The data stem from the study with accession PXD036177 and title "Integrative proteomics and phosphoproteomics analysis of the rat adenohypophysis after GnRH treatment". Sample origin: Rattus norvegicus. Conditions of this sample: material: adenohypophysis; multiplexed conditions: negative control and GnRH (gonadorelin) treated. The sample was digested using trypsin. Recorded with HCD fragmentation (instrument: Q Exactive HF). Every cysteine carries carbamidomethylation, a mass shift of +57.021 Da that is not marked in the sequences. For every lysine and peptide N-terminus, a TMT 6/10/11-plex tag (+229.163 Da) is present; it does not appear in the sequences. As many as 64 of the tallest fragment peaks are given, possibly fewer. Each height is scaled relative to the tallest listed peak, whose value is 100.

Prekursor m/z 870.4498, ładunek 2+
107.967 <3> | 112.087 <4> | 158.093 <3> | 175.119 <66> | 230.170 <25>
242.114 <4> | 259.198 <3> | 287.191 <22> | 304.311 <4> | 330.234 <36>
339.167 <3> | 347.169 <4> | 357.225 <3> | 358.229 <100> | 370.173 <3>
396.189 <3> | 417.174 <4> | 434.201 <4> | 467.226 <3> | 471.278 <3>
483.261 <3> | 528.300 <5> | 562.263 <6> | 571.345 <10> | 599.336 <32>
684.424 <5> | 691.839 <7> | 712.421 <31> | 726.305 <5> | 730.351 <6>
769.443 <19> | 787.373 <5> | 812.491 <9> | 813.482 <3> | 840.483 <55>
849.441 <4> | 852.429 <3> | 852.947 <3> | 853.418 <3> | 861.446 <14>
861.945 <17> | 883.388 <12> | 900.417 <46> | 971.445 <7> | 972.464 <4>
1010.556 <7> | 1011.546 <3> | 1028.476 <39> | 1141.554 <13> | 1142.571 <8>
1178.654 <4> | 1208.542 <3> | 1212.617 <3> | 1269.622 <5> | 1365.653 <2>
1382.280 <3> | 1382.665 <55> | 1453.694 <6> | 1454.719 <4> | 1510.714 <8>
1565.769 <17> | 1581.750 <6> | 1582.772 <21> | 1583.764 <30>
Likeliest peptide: GAP[Oxidation]GAIGAP[Oxidation]GPAGASGDR
Assignment confidence: 90%
Intensity explained: 85%
Bonds covered: 14 of 17
From protein: Collagen alpha-2(I) chain (Col1a2, P02466)
Protein positions: 682-699
Annotated peaks:
m/z 175.119: y1
m/z 347.169: y3
m/z 434.201: y4
m/z 562.263: y6
m/z 730.351: y8
m/z 787.373: y9
m/z 900.417: y10
m/z 971.445: y11
m/z 1028.476: y12
m/z 1141.554: y13
m/z 1212.617: y14
m/z 1269.622: y15
m/z 1382.665: y16
m/z 691.839: y16^2+
m/z 1453.694: y17
m/z 287.191: b1
m/z 358.229: b2
m/z 471.278: b3
m/z 528.300: b4
m/z 599.336: b5
m/z 712.421: b6
m/z 769.443: b7
m/z 840.483: b8
m/z 1010.556: b10
m/z 1178.654: b12
m/z 1565.769: b17
m/z 158.093: y1-NH3
m/z 417.174: y4-NH3
m/z 883.388: y10-NH3
m/z 1365.653: y16-NH3
m/z 259.198: a1
m/z 330.234: a2
m/z 571.345: a5
m/z 684.424: a6
m/z 861.446: precursor-H2O^2+
m/z 861.945: precursor-NH3^2+
m/z 242.114: internal AP[Oxidation]G
m/z 339.167: internal AP[Oxidation]GP
m/z 396.189: internal P[Oxidation]GPAG
m/z 467.226: internal P[Oxidation]GPAGA
m/z 483.261: internal P[Oxidation]GAIGA
m/z 112.087: imm(R-NH3)
m/z 230.170: tag ion